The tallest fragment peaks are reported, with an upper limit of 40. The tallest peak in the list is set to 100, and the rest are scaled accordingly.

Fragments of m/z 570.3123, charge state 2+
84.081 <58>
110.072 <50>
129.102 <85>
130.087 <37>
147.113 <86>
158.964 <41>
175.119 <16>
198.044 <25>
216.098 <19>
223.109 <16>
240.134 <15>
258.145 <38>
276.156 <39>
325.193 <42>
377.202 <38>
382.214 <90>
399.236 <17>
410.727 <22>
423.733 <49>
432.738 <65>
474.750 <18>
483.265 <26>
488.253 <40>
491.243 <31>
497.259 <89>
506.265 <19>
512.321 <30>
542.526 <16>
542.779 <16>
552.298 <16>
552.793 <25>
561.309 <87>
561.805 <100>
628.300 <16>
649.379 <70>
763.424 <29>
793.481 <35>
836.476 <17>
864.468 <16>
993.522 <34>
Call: REILHNTEK
Estimated probability: 99%
Modifications: none
Elemental formula: C48H82N16O16
Calculated mass: 1138.6095 Da
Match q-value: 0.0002
Protein: Leucine-rich repeat flightless-interacting protein 1 (LRRFIP1, Q32MZ4)
Position in protein: 315-323
Neutral mass: 1138.610 Da
Fragment annotation:
84.081 <58> (imm(K-NH3))
110.072 <50> (imm(H))
129.102 <85> (y1-H2O)
130.087 <37> (y1-NH3)
147.113 <86> (y1)
158.964 <41> (?)
175.119 <16> (?)
198.044 <25> (?)
216.098 <19> (int(NT))
223.109 <16> (?)
240.134 <15> (?)
258.145 <38> (y2-H2O)
276.156 <39> (y2)
325.193 <42> (b5++)
377.202 <38> (y3)
382.214 <90> (b6++)
399.236 <17> (b3)
410.727 <22> (?)
423.733 <49> (b7-H2O++)
432.738 <65> (b7++)
474.750 <18> (?)
483.265 <26> (?)
488.253 <40> (b8-H2O++)
491.243 <31> (y4)
497.259 <89> (b8++)
506.265 <19> (?)
512.321 <30> (b4)
542.526 <16> (?)
542.779 <16> (?)
552.298 <16> (?)
552.793 <25> (?)
561.309 <87> (precursor-H2O++)
561.805 <100> (?)
628.300 <16> (y5)
649.379 <70> (b5)
763.424 <29> (b6)
793.481 <35> (?)
836.476 <17> (a7)
864.468 <16> (b7)
993.522 <34> (?)

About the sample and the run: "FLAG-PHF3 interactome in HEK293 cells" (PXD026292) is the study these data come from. Sample source (organism): Homo sapiens. Recorded for this sample: strain: HEK293T; material: cells (anti-FLAG immunoprecipitate); time: 48 h after transfection. enzyme=trypsin. MS2 spectra: HCD, acquired on Q Exactive.